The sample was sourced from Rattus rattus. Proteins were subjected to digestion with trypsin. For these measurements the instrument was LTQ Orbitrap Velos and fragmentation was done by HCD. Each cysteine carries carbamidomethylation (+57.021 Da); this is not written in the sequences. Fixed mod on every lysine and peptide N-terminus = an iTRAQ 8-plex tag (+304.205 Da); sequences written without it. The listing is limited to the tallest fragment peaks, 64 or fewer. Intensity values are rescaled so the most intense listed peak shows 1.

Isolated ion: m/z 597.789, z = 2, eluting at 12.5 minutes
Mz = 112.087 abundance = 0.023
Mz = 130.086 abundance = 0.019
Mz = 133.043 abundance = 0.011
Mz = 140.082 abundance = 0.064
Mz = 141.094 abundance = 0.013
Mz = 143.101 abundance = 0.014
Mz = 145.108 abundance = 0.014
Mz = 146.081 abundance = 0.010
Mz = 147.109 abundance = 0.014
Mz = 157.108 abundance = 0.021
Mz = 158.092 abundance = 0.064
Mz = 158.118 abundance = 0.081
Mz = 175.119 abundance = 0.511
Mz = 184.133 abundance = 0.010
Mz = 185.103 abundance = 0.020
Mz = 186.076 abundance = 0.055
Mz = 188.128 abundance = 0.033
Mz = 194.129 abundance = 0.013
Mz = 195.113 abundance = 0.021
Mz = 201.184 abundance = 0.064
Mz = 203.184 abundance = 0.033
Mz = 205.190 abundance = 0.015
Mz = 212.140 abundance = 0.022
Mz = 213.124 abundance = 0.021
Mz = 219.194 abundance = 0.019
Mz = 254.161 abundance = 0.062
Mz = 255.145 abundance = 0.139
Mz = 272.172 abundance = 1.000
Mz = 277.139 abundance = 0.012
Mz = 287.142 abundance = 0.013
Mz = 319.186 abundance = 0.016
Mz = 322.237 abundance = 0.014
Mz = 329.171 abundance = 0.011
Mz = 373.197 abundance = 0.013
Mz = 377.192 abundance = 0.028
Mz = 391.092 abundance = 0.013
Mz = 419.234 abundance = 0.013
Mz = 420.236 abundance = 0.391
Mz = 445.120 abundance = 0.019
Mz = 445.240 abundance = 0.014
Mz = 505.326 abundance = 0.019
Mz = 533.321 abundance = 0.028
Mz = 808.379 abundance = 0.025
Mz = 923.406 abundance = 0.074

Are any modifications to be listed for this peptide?
The answer is no.

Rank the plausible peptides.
{"DICDDPR": "confident, 99%"}

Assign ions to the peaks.
112.09 → imm(R-NH3)
133.04 → imm(C(cam))
157.11 → y1-H2O
158.09 → y1-NH3
175.12 → y1
254.16 → y2-H2O
255.15 → y2-NH3
272.17 → y2
391.09 → int. CDD
420.24 → b1
505.33 → a2
533.32 → b2
808.38 → b4
923.41 → b5

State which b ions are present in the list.
b1, b2, b4 and b5.